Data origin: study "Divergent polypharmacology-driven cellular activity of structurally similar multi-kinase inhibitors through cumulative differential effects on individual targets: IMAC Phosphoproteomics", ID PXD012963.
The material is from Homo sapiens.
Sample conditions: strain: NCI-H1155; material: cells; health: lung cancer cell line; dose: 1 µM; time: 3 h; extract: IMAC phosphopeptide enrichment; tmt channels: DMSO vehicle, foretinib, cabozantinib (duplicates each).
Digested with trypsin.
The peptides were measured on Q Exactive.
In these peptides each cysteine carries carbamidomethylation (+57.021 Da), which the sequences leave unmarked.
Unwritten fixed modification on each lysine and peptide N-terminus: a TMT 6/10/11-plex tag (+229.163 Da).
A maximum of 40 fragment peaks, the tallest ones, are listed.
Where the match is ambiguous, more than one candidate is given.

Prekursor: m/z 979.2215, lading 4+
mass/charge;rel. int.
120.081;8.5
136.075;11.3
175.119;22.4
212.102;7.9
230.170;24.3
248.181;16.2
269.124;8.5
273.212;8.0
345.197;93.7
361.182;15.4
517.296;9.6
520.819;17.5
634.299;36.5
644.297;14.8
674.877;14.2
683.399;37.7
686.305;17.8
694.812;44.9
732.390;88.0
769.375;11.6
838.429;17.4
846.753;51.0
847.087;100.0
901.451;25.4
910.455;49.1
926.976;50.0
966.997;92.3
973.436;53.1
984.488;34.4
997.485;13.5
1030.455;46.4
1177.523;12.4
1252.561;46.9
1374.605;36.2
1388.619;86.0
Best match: N[+0.9840]GYGFVEFEDSRDADDAVYELNGKELCGER, possible, 60%
Matched peaks:
345.197: b1+
1388.619: b10+
634.299: y5+
230.170: whole tag
175.119: y1+
361.182: y3+
997.485: b7+
769.375: b5+
136.075: imm(Y)
120.081: imm(F)